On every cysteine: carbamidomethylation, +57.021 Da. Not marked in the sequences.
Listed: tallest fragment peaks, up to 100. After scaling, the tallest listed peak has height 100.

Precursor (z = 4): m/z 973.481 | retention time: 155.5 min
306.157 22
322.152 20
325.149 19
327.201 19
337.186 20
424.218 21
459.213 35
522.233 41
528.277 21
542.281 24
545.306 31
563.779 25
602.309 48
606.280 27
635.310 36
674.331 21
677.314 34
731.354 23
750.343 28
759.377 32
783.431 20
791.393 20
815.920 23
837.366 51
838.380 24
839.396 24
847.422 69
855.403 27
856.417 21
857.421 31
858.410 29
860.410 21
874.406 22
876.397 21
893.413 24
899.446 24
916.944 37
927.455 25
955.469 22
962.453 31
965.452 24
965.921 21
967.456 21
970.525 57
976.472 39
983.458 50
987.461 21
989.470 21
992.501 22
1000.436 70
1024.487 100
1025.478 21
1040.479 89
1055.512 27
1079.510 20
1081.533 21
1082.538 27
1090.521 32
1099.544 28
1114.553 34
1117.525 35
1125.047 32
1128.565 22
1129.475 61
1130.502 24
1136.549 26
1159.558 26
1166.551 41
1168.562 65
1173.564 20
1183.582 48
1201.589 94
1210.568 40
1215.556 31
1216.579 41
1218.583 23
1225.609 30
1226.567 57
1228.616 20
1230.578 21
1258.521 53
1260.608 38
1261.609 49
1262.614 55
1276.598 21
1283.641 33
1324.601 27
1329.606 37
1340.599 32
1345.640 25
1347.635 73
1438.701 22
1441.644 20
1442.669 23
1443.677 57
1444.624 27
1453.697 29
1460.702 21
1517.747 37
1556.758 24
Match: LDLEEKEGSLSPASVSSDTLSDLGISGLQDGLAFHM[Oxidation]R 99%
Elemental formula: C165H268N44O62S
Calculated mass: 3889.8891 Da
Intensity explained: 37%
Protein: Acetyl-CoA carboxylase 1 (Acaca, Q5SWU9)
Protein's organism: Mus musculus
Stretches of unproven order: L1-E7, G8-L10, P12-A13, S14-V15, D18-L20, S21-D22, G31-L32, M36-R37
Matched peaks: 322.152 -> y2+; 424.218 -> y7++; 459.213 -> y3+; 542.281 -> y4-CH4SO+; 602.309 -> y10++; 606.280 -> y4+; 674.331 -> y12++; 677.314 -> y5+; 759.377 -> y14++; 815.920 -> y15++; 847.422 -> y7+; 856.417 -> b17-H2O++; 857.421 -> b7+; 916.944 -> y17++; 962.453 -> y8+; 983.458 -> b9-H2O+; 1081.533 -> y20++; 1090.521 -> y9+; 1114.553 -> b10+; 1125.047 -> y21++; 1159.558 -> y22-H2O++; 1168.562 -> y22++; 1183.582 -> b11-H2O+; 1201.589 -> b11+; 1260.608 -> y11+; 1261.609 -> y24++; 1283.641 -> y12-CH4SO+; 1345.640 -> y26++; 1347.635 -> y12+; 1438.701 -> b14-H2O+; 1443.677 -> y13-NH3+; 1460.702 -> y13+; 1517.747 -> y14+

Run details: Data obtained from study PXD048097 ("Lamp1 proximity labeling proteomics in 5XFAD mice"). The biological source of the sample is Mus musculus. The sample: treatment: proximity labeling with Lamp1 bait. Enzymatic digestion was performed using trypsin. MS/MS on Q Exactive, fragmentation by HCD.